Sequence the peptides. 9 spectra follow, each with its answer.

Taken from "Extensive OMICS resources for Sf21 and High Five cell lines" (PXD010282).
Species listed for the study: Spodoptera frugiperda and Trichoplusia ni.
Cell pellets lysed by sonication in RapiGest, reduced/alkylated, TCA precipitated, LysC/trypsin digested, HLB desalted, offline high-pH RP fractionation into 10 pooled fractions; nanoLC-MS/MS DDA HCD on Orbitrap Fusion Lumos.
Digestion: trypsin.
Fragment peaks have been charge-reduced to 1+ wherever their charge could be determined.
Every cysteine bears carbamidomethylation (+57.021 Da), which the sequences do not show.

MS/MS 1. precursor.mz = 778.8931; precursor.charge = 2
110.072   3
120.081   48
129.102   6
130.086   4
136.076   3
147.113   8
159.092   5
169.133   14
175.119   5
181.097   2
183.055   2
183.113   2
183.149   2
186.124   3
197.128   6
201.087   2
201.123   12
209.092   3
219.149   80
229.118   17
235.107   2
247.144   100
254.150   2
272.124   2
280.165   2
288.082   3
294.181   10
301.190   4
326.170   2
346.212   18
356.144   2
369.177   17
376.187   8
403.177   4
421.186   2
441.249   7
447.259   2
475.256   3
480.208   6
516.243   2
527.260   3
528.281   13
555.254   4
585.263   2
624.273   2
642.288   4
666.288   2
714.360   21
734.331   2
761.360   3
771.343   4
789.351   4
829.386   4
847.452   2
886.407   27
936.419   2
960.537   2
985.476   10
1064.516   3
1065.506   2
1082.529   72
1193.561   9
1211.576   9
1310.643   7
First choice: VFVEPVGDWSFFK [very strong, 99%]
Mass error: +0.3 ppm
Matched intensity: 88%
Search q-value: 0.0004
Source protein: Large ribosomal subunit protein uL24m (SFRICE_016800, A0A2H1WJ43)
Protein's organism: Spodoptera frugiperda
Interpreted peaks: 120.081 -> immonium F, 129.102 -> y1-H2O, 130.086 -> y1-NH3, 147.113 -> y1, 159.092 -> immonium W, 169.133 -> internal-PV-CO, 197.128 -> internal-PV, 201.123 -> internal-VE-CO, 219.149 -> a2, 229.118 -> internal-VE, 235.107 -> internal-SF, 247.144 -> b2, 254.150 -> internal-PVG, 272.124 -> internal-VGD, 294.181 -> y2, 326.170 -> internal-VEP, 346.212 -> b3, 369.177 -> internal-PVGD, 376.187 -> internal-FVE, 403.177 -> internal-WSF-H2O, 421.186 -> internal-WSF, 441.249 -> y3, 447.259 -> a4, 475.256 -> b4, 528.281 -> y4, 555.254 -> internal-PVGDW, 642.288 -> internal-PVGDWS, 714.360 -> y5, 829.386 -> y6, 886.407 -> y7, 985.476 -> y8, 1064.516 -> y9-H2O, 1065.506 -> y9-NH3, 1082.529 -> y9, 1193.561 -> y10-H2O, 1211.576 -> y10, 1310.643 -> y11

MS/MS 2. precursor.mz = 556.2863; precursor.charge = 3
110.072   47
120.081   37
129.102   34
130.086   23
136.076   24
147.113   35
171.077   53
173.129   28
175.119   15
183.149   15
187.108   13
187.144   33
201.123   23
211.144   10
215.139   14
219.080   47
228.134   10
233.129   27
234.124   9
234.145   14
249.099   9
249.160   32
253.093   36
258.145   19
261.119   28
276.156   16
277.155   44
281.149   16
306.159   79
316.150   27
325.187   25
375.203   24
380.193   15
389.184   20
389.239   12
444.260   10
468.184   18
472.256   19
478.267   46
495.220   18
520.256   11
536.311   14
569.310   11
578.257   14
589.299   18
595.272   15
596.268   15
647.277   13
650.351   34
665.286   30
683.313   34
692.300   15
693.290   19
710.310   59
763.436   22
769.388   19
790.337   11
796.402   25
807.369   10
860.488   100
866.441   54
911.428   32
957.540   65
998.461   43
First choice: LEHDTNPPINFLEK [very strong, 99%]
Mass error: +0.5 ppm
Matched intensity: 44%
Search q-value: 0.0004
Interpreted peaks: 110.072 -> immonium H, 120.081 -> immonium F, 129.102 -> y1-H2O, 130.086 -> y1-NH3, 147.113 -> y1, 215.139 -> a2, 258.145 -> y2-H2O, 276.156 -> y2, 325.187 -> internal-PIN, 375.203 -> internal-INF, 380.193 -> b3, 389.239 -> y3, 468.184 -> internal-HDTN, 472.256 -> internal-PINF, 495.220 -> b4, 536.311 -> y4, 569.310 -> internal-PPINF, 578.257 -> b5-H2O, 596.268 -> b5, 650.351 -> y5, 692.300 -> b6-H2O, 693.290 -> b6-NH3, 710.310 -> b6, 763.436 -> y6, 790.337 -> b7-NH3, 807.369 -> b7, 860.488 -> y7, 957.540 -> y8

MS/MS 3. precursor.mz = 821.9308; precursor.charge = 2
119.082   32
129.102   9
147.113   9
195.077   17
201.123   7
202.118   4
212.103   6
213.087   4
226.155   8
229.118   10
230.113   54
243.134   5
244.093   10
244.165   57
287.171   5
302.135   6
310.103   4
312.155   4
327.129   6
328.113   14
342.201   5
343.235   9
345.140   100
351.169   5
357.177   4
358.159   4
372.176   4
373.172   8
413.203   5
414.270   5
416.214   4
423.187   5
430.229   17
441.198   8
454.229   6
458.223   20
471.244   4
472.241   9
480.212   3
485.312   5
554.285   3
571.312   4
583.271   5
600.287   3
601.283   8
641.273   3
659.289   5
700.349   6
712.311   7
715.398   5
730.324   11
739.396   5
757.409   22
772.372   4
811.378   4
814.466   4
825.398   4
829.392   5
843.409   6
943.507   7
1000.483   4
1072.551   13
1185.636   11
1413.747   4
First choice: TQDIIEEVTEAAVPK [very strong, 99%]
Mass error: +0.6 ppm
Matched intensity: 72%
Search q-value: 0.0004
Interpreted peaks: 129.102 -> y1-H2O, 147.113 -> y1, 201.123 -> internal-VT, 202.118 -> a2, 212.103 -> b2-H2O, 213.087 -> b2-NH3, 226.155 -> y2-H2O, 229.118 -> internal-DI, 230.113 -> b2, 243.134 -> internal-IE, 244.093 -> internal-QD, 244.165 -> y2, 302.135 -> internal-TEA, 327.129 -> b3-H2O, 328.113 -> b3-NH3, 342.201 -> internal-DII, 343.235 -> y3, 345.140 -> b3, 357.177 -> internal-QDI, 358.159 -> internal-EEV, 372.176 -> internal-IEE, 373.172 -> internal-TEAA, 414.270 -> y4, 430.229 -> a4, 441.198 -> b4-NH3, 458.223 -> b4, 471.244 -> internal-DIIE, 485.312 -> y5, 554.285 -> b5-NH3, 571.312 -> b5, 700.349 -> b6, 715.398 -> y7, 811.378 -> b7-H2O, 814.466 -> y8, 829.392 -> b7, 943.507 -> y9, 1072.551 -> y10, 1185.636 -> y11, 1413.747 -> y13

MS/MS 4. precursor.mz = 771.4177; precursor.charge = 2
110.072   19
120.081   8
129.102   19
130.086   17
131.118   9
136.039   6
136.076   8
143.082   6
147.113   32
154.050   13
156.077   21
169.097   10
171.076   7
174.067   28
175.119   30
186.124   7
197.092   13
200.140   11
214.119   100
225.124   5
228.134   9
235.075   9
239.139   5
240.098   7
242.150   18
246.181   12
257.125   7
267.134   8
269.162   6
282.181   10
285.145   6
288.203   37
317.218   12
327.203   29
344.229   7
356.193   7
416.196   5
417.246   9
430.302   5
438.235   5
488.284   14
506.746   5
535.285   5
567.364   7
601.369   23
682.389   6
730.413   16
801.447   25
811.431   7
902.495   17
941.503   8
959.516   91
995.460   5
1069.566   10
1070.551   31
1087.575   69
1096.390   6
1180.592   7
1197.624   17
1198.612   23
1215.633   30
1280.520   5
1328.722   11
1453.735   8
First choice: VNLQQGTAELAEIR [very strong, 99%]
Mass error: -0.0 ppm
Matched intensity: 65%
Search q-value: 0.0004
Source protein: Regulatory protein zeste (SFRICE_002719, A0A2H1W046)
Protein's organism: Spodoptera frugiperda
Interpreted peaks: 175.119 -> y1, 186.124 -> a2, 197.092 -> b2-NH3, 200.140 -> internal-NL-CO, 214.119 -> b2, 228.134 -> internal-NL, 242.150 -> internal-LQ, 257.125 -> internal-QQ, 288.203 -> y2, 327.203 -> b3, 356.193 -> internal-NLQ, 417.246 -> y3, 438.235 -> b4-NH3, 488.284 -> y4, 535.285 -> y10-H2O²⁺, 601.369 -> y5, 730.413 -> y6, 801.447 -> y7, 902.495 -> y8, 941.503 -> y9-H2O, 959.516 -> y9, 1069.566 -> y10-H2O, 1070.551 -> y10-NH3, 1087.575 -> y10, 1197.624 -> y11-H2O, 1198.612 -> y11-NH3, 1215.633 -> y11, 1328.722 -> y12

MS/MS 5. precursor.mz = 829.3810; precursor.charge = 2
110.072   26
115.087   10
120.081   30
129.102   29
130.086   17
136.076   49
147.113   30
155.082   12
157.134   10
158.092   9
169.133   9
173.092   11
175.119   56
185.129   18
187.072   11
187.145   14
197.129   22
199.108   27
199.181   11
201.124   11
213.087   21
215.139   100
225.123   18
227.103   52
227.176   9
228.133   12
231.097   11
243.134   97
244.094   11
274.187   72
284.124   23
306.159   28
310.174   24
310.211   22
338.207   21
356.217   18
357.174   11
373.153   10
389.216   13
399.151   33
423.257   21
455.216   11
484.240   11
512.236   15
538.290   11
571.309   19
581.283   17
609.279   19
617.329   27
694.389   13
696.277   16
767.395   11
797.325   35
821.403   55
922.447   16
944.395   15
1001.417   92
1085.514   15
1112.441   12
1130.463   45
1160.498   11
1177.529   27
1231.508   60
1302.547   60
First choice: ELIATEGFTCTEMR [very strong, 99%]
Mass error: -0.8 ppm
Matched intensity: 50%
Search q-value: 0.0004
Interpreted peaks: 120.081 -> immonium F, 155.082 -> internal-AT-H2O, 157.134 -> internal-IA-CO, 158.092 -> y1-NH3, 173.092 -> internal-AT, 175.119 -> y1, 185.129 -> internal-IA, 187.072 -> internal-EG, 199.181 -> internal-LI-CO, 213.087 -> internal-TE-H2O, 215.139 -> a2, 225.123 -> b2-H2O, 227.176 -> internal-LI, 231.097 -> internal-TE, 243.134 -> b2, 306.159 -> y2, 338.207 -> b3-H2O, 356.217 -> b3, 696.277 -> y5, 797.325 -> y6, 944.395 -> y7, 1001.417 -> y8, 1112.441 -> y9-H2O, 1130.463 -> y9, 1231.508 -> y10, 1302.547 -> y11

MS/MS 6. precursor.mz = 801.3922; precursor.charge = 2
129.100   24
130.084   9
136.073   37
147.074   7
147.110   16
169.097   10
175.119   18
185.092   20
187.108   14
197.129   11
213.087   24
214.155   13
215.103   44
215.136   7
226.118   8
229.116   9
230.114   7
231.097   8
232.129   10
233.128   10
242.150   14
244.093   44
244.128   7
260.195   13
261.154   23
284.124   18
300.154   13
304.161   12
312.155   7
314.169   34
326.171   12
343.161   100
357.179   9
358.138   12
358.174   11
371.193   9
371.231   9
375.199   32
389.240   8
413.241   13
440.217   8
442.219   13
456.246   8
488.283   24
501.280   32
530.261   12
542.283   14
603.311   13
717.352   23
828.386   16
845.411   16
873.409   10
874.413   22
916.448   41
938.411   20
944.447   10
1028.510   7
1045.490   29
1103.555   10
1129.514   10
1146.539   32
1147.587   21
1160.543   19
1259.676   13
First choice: VDQLTEAQNDLNNK [very strong, 99%]
Mass error: +0.4 ppm
Matched intensity: 53%
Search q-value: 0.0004
Interpreted peaks: 130.084 -> y1-NH3, 147.110 -> y1, 187.108 -> a2, 213.087 -> internal-TE-H2O, 214.155 -> internal-QL-CO, 215.103 -> b2, 229.116 -> internal-DL, 231.097 -> internal-TE, 242.150 -> internal-QL, 244.093 -> internal-DQ, 244.128 -> y2-NH3, 261.154 -> y2, 343.161 -> b3, 357.179 -> internal-DQL, 358.138 -> internal-QND, 358.174 -> y3-NH3, 375.199 -> y3, 456.246 -> b4, 488.283 -> y4, 603.311 -> y5, 717.352 -> y6, 828.386 -> y7-NH3, 845.411 -> y7, 916.448 -> y8, 1045.490 -> y9, 1129.514 -> y10-NH3, 1146.539 -> y10

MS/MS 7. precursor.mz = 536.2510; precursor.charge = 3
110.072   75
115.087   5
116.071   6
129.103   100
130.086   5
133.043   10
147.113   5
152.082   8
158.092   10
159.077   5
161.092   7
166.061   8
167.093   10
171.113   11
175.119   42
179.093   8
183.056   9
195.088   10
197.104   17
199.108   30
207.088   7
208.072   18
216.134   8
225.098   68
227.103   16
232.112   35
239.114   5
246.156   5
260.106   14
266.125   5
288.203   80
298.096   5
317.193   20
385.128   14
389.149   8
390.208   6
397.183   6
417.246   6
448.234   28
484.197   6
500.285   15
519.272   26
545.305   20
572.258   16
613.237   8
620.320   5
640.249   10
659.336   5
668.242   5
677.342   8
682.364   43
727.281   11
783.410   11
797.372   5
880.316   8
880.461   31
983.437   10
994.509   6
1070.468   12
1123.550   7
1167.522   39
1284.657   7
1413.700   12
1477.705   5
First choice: SHCVENPTHQEIR [very strong, 99%]
Mass error: -0.4 ppm
Matched intensity: 55%
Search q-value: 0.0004
Interpreted peaks: 110.072 -> immonium H, 133.043 -> immonium C(cam), 158.092 -> y1-NH3, 171.113 -> internal-PT-CO, 175.119 -> y1, 197.104 -> a2, 199.108 -> internal-PT, 207.088 -> b2-H2O, 225.098 -> b2, 232.112 -> internal-CV-CO, 239.114 -> internal-TH, 260.106 -> internal-CV, 266.125 -> internal-HQ, 288.203 -> y2, 298.096 -> internal-HC, 385.128 -> b3, 389.149 -> internal-CVE, 417.246 -> y3, 484.197 -> b4, 545.305 -> y4, 613.237 -> b5, 682.364 -> y5, 727.281 -> b6, 783.410 -> y6, 880.461 -> y7, 994.509 -> y8, 1123.550 -> y9

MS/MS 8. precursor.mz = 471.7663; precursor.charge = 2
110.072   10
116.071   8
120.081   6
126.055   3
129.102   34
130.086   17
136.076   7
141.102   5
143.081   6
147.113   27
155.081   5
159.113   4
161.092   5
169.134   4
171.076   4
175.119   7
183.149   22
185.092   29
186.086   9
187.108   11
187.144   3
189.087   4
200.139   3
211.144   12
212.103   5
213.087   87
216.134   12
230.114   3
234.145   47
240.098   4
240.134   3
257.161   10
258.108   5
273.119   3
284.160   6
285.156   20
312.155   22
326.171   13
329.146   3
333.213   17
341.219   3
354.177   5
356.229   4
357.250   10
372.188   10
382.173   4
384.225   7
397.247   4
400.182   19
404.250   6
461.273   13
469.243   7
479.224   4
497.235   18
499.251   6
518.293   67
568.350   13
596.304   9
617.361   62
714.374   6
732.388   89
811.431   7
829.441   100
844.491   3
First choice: LPDVGGAVSK [very strong, 99%]
Mass error: -0.2 ppm
Matched intensity: 77%
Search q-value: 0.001
Source protein: Translation initiation factor eIF2B subunit gamma (LOC118261927, A0A2H1V500)
Protein's organism: Spodoptera frugiperda
Interpreted peaks: 129.102 -> y1-H2O, 130.086 -> y1-NH3, 147.113 -> y1, 159.113 -> internal-VS-CO, 183.149 -> a2, 185.092 -> internal-PD-CO, 186.086 -> internal-GGA, 187.108 -> internal-VS, 211.144 -> b2, 213.087 -> internal-PD, 216.134 -> y2-H2O, 234.145 -> y2, 285.156 -> internal-VGGA, 312.155 -> internal-PDV, 326.171 -> b3, 329.146 -> internal-DVGG, 333.213 -> y3, 404.250 -> y4, 461.273 -> y5, 497.235 -> internal-PDVGGA, 518.293 -> y6, 617.361 -> y7, 714.374 -> y8-H2O, 732.388 -> y8, 811.431 -> y9-H2O, 829.441 -> y9

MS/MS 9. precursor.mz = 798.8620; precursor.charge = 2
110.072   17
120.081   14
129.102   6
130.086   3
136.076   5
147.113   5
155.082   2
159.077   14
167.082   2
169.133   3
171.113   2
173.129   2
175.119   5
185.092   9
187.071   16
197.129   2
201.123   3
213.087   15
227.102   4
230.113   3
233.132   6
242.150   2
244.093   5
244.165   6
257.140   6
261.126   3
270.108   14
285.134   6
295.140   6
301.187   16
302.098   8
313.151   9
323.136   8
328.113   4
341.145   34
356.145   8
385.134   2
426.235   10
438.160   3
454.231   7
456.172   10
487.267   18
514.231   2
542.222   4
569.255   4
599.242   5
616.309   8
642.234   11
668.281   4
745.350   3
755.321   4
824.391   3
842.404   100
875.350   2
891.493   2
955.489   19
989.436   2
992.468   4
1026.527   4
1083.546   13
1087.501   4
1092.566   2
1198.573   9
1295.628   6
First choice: DADPDGAIPEEWGPK [very strong, 99%]
Mass error: -0.6 ppm
Matched intensity: 72%
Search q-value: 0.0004
Source protein: SFRICE_014130 (LOC118280960, A0A2H1WE80)
Protein's organism: Spodoptera frugiperda
Interpreted peaks: 129.102 -> y1-H2O, 130.086 -> y1-NH3, 147.113 -> y1, 155.082 -> internal-GP, 159.077 -> a2, 185.092 -> internal-DP-CO, 187.071 -> b2, 213.087 -> internal-DP, 227.102 -> internal-PE, 242.150 -> internal-GAI, 244.093 -> internal-DGA, 244.165 -> y2, 270.108 -> internal-PDG, 301.187 -> y3, 302.098 -> b3, 328.113 -> internal-DPD, 341.145 -> internal-PDGA, 356.145 -> internal-PEE, 385.134 -> internal-DPDG, 454.231 -> internal-PDGAI, 487.267 -> y4, 542.222 -> internal-PEEW, 599.242 -> internal-PEEWG, 616.309 -> y5, 642.234 -> b7, 745.350 -> y6, 755.321 -> b8, 824.391 -> y7-H2O, 842.404 -> y7, 955.489 -> y8, 1026.527 -> y9, 1083.546 -> y10, 1198.573 -> y11, 1295.628 -> y12